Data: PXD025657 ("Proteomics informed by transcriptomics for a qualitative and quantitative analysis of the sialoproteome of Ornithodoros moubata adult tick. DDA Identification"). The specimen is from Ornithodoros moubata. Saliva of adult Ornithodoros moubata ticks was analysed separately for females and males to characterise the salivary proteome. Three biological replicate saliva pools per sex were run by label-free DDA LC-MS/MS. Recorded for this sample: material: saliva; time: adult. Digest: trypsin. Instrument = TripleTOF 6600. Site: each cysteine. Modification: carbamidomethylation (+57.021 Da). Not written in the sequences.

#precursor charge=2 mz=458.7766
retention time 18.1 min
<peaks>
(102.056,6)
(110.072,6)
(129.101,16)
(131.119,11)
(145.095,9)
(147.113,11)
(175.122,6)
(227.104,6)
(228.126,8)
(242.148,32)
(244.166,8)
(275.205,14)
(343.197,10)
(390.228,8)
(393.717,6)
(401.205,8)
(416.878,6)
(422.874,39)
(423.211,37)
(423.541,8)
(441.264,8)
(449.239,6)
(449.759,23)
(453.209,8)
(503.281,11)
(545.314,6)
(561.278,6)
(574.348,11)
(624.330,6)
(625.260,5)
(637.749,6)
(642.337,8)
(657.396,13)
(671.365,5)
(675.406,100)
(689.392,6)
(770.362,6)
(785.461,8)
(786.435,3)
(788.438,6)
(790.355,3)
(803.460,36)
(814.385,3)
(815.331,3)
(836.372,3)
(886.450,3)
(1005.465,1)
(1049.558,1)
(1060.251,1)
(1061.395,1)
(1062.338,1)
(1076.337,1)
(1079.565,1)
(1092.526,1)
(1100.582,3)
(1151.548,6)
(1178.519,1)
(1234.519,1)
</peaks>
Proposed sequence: IQTAIDKK
Probability correct: 98%
Competing matches: none in contention
Mods: none
Chemical formula: C40H73N11O13
Calculated monoisotopic mass: 915.5389 Da
Mass error: -0.3 ppm
Share of listed intensity explained: 52%
Annotation: 129.101 y1-H2O; 147.113 y1; 242.148 b2; 275.205 y2; 343.197 b3; 390.228 y3; 393.717 y7-NH3²⁺; 449.759 p-H2O²⁺; 574.348 y5; 624.330 b6-H2O; 642.337 b6; 657.396 y6-H2O; 675.406 y6; 785.461 y7-H2O; 786.435 y7-NH3; 803.460 y7